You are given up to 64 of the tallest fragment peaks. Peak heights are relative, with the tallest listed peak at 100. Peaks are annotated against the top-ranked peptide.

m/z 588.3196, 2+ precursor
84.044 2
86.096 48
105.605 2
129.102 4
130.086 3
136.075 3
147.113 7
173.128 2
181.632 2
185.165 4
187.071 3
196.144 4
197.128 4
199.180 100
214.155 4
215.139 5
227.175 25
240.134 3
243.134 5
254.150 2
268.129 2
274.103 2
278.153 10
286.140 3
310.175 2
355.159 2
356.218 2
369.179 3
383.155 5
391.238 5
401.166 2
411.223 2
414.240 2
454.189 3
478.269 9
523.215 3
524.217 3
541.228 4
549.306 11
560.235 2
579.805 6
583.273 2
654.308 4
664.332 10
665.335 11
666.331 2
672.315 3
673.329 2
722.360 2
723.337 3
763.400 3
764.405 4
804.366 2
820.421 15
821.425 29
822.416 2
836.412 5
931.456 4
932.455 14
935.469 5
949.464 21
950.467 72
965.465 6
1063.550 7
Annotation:
147.113 y1 +K
278.153 y2 +M
391.238 y3 +I
478.269 y4 +S
549.306 y5 +A
664.332 y6 +D
763.400 y7 +V
820.421 y8 +G
949.464 y9 +E
227.175 b2 +LI
356.218 b3 +E
129.102 y1-18
130.086 y1-17
931.456 y9-18
199.180 a2
579.805 parent-17^2+
187.071 internal EG
215.139 internal IE-28
243.134 internal IE
268.129 internal EGV-18
274.103 internal DAS
286.140 internal EGV
401.166 internal EGVD
84.044 E-18 immonium
86.096 L/I immonium
Best match: LIEGVDASIMK (0.99)
Mods: none | Theoretical neutral mass: 1174.6268 Da | Mass error: -1.8 ppm | Share of listed intensity explained: 57% | Cleavages seen: 9 of 10 | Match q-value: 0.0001 | Order not shown by the fragments: none

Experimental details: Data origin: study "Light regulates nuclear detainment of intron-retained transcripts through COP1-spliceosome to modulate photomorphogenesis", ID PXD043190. The sample derives from Arabidopsis thaliana. Sample conditions: genotype: DCS3 overexpression (HA tag); treatment: immunoprecipitation bait DCS3 (HA tag). Proteolysis: trypsin. Setup: Orbitrap Fusion, HCD.